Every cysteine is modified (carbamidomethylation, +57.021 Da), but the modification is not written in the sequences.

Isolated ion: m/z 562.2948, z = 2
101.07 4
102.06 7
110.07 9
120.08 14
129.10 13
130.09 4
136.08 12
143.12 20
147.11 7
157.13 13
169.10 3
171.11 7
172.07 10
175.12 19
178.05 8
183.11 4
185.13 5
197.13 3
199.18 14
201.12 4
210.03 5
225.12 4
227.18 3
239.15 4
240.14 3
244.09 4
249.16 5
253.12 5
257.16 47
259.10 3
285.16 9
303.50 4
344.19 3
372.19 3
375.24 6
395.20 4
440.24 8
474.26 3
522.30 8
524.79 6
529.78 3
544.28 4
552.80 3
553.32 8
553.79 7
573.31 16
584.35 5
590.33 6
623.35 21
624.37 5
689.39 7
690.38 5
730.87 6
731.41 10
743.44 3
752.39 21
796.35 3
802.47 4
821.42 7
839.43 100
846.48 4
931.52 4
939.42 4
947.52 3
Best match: GGGISETFTVR, near certain, 99%
PTMs: none; Elemental formula: C48H78N14O17; Error: +7.2 ppm; Intensity explained: 54%; Backbone bonds with an ion: 7 of 10; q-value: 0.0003; Observed mass: 1122.575 Da
Annotation: y7 (839.43), y2-NH3 (257.16), y6 (752.39), y5 (623.35), internal GI-CO (143.12), y1 (175.12), imm F (120.08), b3 (172.07), b4 (285.16), y4 (522.30), y7-H2O (821.42), imm E (102.06), internal GI (171.11), y3 (375.24), internal IS (201.12), internal IS-H2O (183.11), b5 (372.19), a5 (344.19)

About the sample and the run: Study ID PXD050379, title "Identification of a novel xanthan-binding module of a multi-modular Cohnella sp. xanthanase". Organism(s): Cohnella sp. The sample: strain: 56 VKM B-36720; genome: JAZDQE000000000; material: culture supernatant (secretome); extract: in-gel tryptic digest. Digestion protease: trypsin. Instrument used: Q Exactive HF. Fragmentation used: HCD.